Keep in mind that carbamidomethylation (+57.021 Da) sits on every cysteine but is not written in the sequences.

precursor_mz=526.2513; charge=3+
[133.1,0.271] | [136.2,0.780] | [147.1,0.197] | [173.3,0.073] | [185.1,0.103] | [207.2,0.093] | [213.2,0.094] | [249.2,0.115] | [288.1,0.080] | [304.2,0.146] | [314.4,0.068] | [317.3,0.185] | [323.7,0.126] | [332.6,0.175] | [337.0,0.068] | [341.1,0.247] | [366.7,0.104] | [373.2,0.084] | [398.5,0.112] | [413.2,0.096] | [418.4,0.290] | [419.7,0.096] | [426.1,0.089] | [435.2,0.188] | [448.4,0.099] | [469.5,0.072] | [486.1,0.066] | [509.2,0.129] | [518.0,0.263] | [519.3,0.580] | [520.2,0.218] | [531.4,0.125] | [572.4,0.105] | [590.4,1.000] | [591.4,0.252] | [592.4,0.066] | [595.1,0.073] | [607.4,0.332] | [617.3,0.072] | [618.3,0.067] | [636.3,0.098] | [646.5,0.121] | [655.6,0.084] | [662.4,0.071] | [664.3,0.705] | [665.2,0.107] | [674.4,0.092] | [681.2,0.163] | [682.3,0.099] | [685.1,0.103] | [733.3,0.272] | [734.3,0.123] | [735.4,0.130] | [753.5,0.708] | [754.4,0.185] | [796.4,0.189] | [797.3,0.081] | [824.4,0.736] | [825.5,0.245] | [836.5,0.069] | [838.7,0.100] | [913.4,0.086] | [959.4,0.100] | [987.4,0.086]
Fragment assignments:
147.1: y1 +K
317.3: y3 +GL
418.4: y4 +T
519.3: y5 +T
590.4: y6 +A
753.5: y7 +Y
913.4: y8 +C
486.1: y9++ +G
304.2: b2 +FR
607.4: b5 +TDS
664.3: b6 +G
332.6: b6++
824.4: b7 +C
413.2: b7++
987.4: b8 +Y
572.4: y6-H2O
136.2: Imm-Y
591.4: y6 iso1
665.2: b6 iso1
754.4: y7 iso1
825.5: b7 iso1
Sequences that fit: {"FRTDSGCYATTGLK": "confident"}
Precursor mass error: -1.9 ppm
Matched intensity: 58%
Precursor neutral mass: 1575.732 Da

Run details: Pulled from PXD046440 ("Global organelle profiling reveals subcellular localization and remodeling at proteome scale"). The study's record names Homo sapiens and Human coronavirus OC43. Sample details: strain: HEK293; material: cells. Protein digestion was performed with trypsin. Precursors were fragmented using HCD; instrument: Orbitrap Fusion Lumos. Fragment masses are of low resolution, good to about 0.5 m/z.